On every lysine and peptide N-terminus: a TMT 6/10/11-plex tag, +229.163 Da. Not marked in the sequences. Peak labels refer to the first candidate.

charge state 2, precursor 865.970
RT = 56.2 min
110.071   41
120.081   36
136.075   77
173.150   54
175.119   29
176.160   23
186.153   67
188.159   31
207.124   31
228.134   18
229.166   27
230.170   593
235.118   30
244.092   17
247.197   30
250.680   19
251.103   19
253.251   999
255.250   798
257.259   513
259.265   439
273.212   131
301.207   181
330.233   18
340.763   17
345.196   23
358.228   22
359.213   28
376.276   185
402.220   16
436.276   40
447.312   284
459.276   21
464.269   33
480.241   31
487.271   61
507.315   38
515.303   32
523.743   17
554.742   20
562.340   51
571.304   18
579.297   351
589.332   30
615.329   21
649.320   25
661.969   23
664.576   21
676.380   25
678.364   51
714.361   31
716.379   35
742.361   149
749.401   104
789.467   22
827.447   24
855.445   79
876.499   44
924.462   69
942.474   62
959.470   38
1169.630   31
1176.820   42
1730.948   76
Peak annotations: 376.276 -> y1 +K, 447.312 -> y2 +A, 562.340 -> y3 +D, 676.380 -> y4 +N, 789.467 -> y5 +I, 876.499 -> y6 +S, 301.207 -> b1 +A, 464.269 -> b2 +Y, 579.297 -> b3 +D, 742.361 -> b4 +Y, 855.445 -> b5 +L, 942.474 -> b6 +S, 924.462 -> b6-H2O, 273.212 -> a1, 436.276 -> a2, 714.361 -> a4, 827.447 -> a5, 136.075 -> Imm-Y, 230.170 -> intact tag
Call: AYDYLSINDAK
Estimated probability: 0.99
PTMs: only the fixed ones | Formula: C73[13C]8H125N15[15N]2O24 | Monoisotopic mass: 1729.9292 Da | Bonds covered: 10 of 10 | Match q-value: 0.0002

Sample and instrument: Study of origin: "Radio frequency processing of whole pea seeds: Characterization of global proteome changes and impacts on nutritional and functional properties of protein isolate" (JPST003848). The sample comes from Lathyrus oleraceus subsp. oleraceus. Recorded for this sample: material: seed protein isolate. Digestion enzyme: trypsin. Acquisition was done on Q Exactive.